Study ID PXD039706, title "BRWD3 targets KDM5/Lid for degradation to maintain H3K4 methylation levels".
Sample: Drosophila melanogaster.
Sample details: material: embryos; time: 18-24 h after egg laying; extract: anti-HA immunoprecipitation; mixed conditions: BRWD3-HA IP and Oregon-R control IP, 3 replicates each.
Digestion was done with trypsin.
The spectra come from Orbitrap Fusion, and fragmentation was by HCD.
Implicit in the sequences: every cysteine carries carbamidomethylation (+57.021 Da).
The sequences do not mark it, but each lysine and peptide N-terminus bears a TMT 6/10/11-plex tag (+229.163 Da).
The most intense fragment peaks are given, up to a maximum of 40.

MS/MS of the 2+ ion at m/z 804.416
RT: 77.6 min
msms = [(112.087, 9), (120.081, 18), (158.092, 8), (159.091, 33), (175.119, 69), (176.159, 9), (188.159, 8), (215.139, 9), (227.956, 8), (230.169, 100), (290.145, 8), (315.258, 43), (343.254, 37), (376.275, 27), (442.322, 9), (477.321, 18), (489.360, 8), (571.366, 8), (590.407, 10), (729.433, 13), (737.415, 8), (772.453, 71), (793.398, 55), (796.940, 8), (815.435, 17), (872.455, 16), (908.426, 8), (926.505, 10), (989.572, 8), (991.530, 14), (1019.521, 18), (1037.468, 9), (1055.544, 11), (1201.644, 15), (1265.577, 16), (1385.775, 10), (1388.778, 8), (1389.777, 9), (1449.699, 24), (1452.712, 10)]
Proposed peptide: IVEEDGFWIDR
Reliability: confident, 99%
Runners-up: nothing close
Mods: only the fixed ones
Molecular formula: C71[13C]4H111N16[15N]O22
Theoretical neutral mass: 1606.8194 Da
Bond coverage: 9 of 10
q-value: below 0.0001
Taxon: Drosophila melanogaster
Observed mass: 1606.817 Da
Stretches of unproven order: W8-I9
What each peak is: 112.087 -> immonium R-NH3; 120.081 -> immonium F; 158.092 -> y1-NH3; 159.091 -> immonium W; 175.119 -> y1; 230.169 -> whole tag; 290.145 -> y2; 315.258 -> a1; 343.254 -> b1; 442.322 -> b2; 571.366 -> b3; 793.398 -> y6; 815.435 -> b5; 872.455 -> b6; 908.426 -> y7; 991.530 -> a7; 1019.521 -> b7; 1037.468 -> y8; 1265.577 -> y10